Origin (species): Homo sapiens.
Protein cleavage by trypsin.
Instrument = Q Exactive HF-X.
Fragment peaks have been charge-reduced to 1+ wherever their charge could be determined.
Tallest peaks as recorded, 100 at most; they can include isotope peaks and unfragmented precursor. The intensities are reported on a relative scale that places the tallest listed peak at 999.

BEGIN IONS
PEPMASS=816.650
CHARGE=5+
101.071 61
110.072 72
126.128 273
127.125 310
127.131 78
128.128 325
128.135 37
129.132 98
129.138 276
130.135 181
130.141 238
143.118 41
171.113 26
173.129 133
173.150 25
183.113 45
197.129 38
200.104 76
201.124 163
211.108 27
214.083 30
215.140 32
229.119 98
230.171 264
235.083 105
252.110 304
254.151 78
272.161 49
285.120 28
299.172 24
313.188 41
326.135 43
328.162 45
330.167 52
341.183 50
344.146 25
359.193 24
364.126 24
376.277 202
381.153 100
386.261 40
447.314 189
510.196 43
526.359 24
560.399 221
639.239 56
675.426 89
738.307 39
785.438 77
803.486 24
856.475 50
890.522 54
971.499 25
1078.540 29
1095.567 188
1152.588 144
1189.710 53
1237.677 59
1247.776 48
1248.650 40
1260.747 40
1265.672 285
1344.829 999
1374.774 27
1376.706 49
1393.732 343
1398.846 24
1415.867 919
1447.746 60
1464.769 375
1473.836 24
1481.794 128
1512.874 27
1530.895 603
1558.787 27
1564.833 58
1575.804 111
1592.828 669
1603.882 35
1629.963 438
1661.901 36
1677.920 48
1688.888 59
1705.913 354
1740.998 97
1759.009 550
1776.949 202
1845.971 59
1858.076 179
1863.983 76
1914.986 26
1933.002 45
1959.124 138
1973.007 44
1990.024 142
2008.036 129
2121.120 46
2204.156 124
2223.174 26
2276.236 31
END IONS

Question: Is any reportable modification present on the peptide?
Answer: Yes: a TMT 6/10/11-plex tag on K7, a TMT 6/10/11-plex tag on K26 and a TMT 6/10/11-plex tag on K32.

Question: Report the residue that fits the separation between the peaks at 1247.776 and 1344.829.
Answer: Subtraction gives 97.053, which matches the residue mass of proline (P) (97.053).

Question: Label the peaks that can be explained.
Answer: 376.277 is y(1); 447.314 is y(2); 560.399 is y(3); 675.426 is y(4); 803.486 is y(5); 890.522 is y(6); 1247.776 is y(7); 1344.829 is y(8); 1415.867 is y(9); 1530.895 is y(10); 1629.963 is y(11); 1759.009 is y(12); 1858.076 is y(13); 1959.124 is y(14); 252.110 is b(2); 381.153 is b(3); 510.196 is b(4); 639.239 is b(5); 738.307 is b(6); 1095.567 is b(7); 1152.588 is b(8); 1265.672 is b(9); 1393.732 is b(10); 1464.769 is b(11); 1592.828 is b(12); 1705.913 is b(13); 1776.949 is b(14); 1863.983 is b(15); 2008.036 is b(17); 2121.120 is b(18); 1398.846 is y(9)-NH3; 1512.874 is y(10)-H2O; 1740.998 is y(12)-H2O; 235.083 is b(2)-NH3; 364.126 is b(3)-NH3; 1078.540 is b(7)-NH3; 1248.650 is b(9)-NH3; 1376.706 is b(10)-NH3; 1447.746 is b(11)-NH3; 1575.804 is b(12)-NH3; 1688.888 is b(13)-NH3; 1845.971 is b(15)-H2O; 1933.002 is b(16)-H2O; 1990.024 is b(17)-H2O; 2204.156 is b(19)-H2O; 1237.677 is a(9); 1564.833 is a(12); 1677.920 is a(13); 143.118 is int GL-CO; 171.113 is int GL; 173.129 is int TV-CO; 183.113 is int TV-H2O; 197.129 is int LT-H2O; 200.104 is int QA; 201.124 is int TV; 211.108 is int EV-H2O; 215.140 is int LT; 229.119 is int EV; 254.151 is int IAS-H2O; 272.161 is int IAS; 299.172 is int GLQ; 313.188 is int LQA; 326.135 is int EVD-H2O; 328.162 is int QAQ; 330.167 is int TVE; 344.146 is int EVD; 359.193 is int IASS; 526.359 is int APK[TMT6plex]; 785.438 is int PK[TMT6plex]SQD; 101.071 is imm Q; 110.072 is imm H; 230.171 is whole tag; 126.128 is reporter; 127.125 is reporter; 127.131 is reporter; 128.128 is reporter; 128.135 is reporter; 129.132 is reporter; 129.138 is reporter; 130.135 is reporter; 130.141 is reporter

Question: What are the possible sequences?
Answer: NHEEEVK[TMT6plex]GLQAQIASSGLTVEVDAPK[TMT6plex]SQDLAK[TMT6plex]
Probability correct: 99%